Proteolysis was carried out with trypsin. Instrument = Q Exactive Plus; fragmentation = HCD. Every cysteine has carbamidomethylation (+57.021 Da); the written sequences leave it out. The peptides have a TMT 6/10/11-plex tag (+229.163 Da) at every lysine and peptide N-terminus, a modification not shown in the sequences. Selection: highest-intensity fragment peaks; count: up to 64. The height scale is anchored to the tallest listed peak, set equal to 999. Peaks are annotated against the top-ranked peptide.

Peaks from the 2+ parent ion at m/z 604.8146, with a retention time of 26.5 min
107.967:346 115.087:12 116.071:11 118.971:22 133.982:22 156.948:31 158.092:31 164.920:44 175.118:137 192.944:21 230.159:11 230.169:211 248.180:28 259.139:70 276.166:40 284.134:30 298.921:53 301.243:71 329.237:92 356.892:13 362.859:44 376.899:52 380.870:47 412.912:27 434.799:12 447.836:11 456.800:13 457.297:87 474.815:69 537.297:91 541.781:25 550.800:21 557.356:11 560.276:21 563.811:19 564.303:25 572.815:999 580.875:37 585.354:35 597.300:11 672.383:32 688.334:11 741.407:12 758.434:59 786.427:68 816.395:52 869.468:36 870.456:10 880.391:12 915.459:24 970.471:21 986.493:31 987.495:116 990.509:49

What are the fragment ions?
y1 +R (175.118); y2 +T (276.166); y7 (880.391); b1 +V (329.237); b2 +Q (457.297); b3 +Q (585.354); b4 +S (672.383); b5 +N (786.427); y1-NH3 (158.092); y2-NH3 (259.139); y5-CH4SO (560.276); y6-CH4SO (688.334); y7-CH4SO (816.395); b6-CH4SO (869.468); b6-H2O (915.459); a1 (301.243); a3 (557.356); a5 (758.434); prec-CH4SO++ (572.815); whole tag (230.169)

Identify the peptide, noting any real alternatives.
VQQSNM(+15.99)TR
Assignment confidence: 0.99

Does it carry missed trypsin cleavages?
None.